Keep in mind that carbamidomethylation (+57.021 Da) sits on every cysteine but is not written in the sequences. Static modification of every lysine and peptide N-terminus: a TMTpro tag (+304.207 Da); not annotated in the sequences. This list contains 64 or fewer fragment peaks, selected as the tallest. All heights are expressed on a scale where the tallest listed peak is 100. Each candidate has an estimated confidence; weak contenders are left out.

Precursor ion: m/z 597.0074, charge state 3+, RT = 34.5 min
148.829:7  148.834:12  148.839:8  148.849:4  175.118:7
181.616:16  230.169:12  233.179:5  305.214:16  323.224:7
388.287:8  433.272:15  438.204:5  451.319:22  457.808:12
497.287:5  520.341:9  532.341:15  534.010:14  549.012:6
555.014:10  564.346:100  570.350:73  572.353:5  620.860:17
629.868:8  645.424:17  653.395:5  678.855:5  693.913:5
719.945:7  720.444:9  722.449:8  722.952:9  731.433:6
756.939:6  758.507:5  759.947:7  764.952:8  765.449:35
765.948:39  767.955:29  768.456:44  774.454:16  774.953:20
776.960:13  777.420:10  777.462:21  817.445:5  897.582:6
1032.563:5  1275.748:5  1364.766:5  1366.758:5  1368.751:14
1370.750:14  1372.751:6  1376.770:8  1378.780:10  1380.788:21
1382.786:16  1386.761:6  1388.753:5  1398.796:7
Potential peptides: {"QVLIRPCS[+79.9663]K": "99%"}
PTMs: phosphorylation on S8
Monoisotopic mass: 1787.9978 Da
Matched intensity: 28%
Backbone bonds with an ion: 6 of 8
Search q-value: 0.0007
Taxon: Homo sapiens
Neutral mass: 1788.000 Da
Stretches of unproven order: P6-S8
Identified fragments:
y1: 451.319
y4²⁺: 438.204
b1: 433.272
b2: 532.341
b3: 645.424
b4: 758.507
b5²⁺: 457.808
y2-H3PO4: 520.341
y4-H3PO4: 777.420
b5-NH3: 897.582
b8-H3PO4²⁺: 620.860
precursor-H3PO4³⁺: 564.346
cleaved tag: 305.214

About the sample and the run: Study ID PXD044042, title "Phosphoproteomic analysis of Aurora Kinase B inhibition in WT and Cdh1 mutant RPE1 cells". Organism: Homo sapiens. The digestion used trypsin. The instrument was Orbitrap Eclipse, and the fragmentation method was HCD.